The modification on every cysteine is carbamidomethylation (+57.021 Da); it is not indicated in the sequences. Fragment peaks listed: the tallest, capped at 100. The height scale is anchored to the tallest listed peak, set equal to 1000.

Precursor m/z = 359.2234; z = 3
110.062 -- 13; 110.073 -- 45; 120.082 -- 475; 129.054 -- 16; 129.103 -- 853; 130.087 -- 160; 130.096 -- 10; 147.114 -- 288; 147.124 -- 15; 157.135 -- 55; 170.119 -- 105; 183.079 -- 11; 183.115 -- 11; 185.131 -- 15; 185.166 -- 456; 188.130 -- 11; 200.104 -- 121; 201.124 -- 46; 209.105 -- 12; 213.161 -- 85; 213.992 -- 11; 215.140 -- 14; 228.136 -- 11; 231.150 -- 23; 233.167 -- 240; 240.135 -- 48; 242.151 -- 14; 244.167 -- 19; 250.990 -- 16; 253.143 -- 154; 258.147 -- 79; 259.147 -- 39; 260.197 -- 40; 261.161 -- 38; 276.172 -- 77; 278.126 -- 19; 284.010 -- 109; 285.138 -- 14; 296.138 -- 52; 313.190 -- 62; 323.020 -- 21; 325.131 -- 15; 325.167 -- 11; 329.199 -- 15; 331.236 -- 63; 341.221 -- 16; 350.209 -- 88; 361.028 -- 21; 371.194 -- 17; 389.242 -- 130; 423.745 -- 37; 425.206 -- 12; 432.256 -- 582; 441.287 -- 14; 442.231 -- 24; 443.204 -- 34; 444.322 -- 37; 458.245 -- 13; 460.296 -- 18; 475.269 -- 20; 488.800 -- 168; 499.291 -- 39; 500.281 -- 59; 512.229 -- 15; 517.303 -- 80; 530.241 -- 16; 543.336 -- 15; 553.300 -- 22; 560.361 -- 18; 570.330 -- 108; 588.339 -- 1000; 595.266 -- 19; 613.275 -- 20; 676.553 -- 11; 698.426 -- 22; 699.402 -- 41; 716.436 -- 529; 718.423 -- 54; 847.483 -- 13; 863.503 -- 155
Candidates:
#1 VLFKAQLEK | 99%
Mods: none
Matched intensity: 81%
Protein: Aurora kinase A (AURKA, O14965)
Stretches of unproven order: L7-E8
Fragment assignments:
m/z 147.114: y1
m/z 389.242: y3
m/z 517.303: y4
m/z 588.339: y5
m/z 716.436: y6
m/z 863.503: y7
m/z 432.256: y7²⁺
m/z 488.800: y8²⁺
m/z 213.161: b2
m/z 129.103: y1-H2O
m/z 130.087: y1-NH3
m/z 258.147: y2-H2O
m/z 499.291: y4-H2O
m/z 570.330: y5-H2O
m/z 698.426: y6-H2O
m/z 699.402: y6-NH3
m/z 350.209: y6-NH3²⁺
m/z 423.745: y7-NH3²⁺
m/z 185.166: a2
m/z 200.104: int(AQ)
m/z 233.167: int(LF-CO)
m/z 242.151: int(QL)
m/z 261.161: int(LF)
m/z 276.172: int(FK)
m/z 313.190: int(AQL)
m/z 371.194: int(QLE)
m/z 441.287: int(KAQL)
m/z 442.231: int(AQLE)
m/z 460.296: int(LFKA)
m/z 475.269: int(FKAQ)
m/z 120.082: imm F

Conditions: Derived from Homo sapiens. Proteolysis was carried out with trypsin. Fragmentation: HCD.